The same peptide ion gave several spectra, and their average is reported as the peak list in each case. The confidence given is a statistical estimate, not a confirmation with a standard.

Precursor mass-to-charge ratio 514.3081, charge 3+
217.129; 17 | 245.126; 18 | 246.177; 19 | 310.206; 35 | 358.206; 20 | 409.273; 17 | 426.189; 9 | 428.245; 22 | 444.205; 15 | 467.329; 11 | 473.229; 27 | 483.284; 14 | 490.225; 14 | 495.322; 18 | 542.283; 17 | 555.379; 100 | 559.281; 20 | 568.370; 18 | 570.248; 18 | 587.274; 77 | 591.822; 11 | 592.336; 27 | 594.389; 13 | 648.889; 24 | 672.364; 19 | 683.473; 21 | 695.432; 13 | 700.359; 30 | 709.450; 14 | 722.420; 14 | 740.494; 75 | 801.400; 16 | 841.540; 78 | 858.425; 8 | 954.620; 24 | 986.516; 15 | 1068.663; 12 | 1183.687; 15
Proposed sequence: PFLN[Deamidated]NLTGKPVIVK (0.95)
Elemental formula: C73H121N17O19 | Residues the ladder does not order: V13-K14
Annotated peaks: 217.129 a2; 245.126 b2; 246.177 y2; 310.206 internal-PVI; 358.206 b3; 409.273 internal-PVIV; 444.205 internal-N[Deamidated]NLT; 473.229 b4; 490.225 internal-FLN[Deamidated]N; 542.283 b10^2; 555.379 y5; 559.281 a5; 570.248 b5-NH3; 587.274 b5; 591.822 b11^2; 648.889 y12^2; 672.364 a6; 683.473 y6; 700.359 b6; 722.420 y13^2; 740.494 y7; 801.400 b7; 841.540 y8; 858.425 b8; 954.620 y9; 986.516 b9; 1068.663 y10; 1183.687 y11

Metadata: The sample originates from Zea mays. Precursor fragmentation: CID.